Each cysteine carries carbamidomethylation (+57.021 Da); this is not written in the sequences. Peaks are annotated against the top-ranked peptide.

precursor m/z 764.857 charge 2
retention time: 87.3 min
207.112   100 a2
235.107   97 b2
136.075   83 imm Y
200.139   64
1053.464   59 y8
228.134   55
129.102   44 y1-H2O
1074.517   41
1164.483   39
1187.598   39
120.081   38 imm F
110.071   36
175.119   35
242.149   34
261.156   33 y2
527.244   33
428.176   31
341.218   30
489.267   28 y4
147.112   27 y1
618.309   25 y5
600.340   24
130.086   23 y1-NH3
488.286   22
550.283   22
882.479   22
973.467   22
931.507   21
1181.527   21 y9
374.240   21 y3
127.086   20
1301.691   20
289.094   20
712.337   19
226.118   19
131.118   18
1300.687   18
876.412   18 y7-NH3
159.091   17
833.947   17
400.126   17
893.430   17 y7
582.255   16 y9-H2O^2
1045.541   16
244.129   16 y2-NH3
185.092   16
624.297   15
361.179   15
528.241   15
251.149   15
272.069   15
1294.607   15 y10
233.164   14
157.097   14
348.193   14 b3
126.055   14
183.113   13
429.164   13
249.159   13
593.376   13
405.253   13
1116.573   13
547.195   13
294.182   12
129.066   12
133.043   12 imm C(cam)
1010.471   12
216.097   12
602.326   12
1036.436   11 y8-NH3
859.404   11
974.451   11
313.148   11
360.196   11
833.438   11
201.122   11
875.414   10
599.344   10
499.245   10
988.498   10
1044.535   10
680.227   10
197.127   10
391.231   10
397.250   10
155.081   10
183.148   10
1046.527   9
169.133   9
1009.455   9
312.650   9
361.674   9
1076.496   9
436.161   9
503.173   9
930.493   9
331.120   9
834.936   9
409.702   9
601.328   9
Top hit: AYIQCQFEDLNK
How sure: 99%
Modifications: only the fixed ones | Theoretical neutral mass: 1527.7028 Da | Explained intensity: 35% | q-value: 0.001 | Observed mass: 1527.699 Da | Termini: one end was not made by the enzyme | Order not shown by the fragments: A1-Y2, Q6-F7

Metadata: This sample is of Mus musculus origin. Sample conditions: genotype: wild type. Protease for the digest: trypsin. Fragmentation: HCD; instrument: Q Exactive Plus.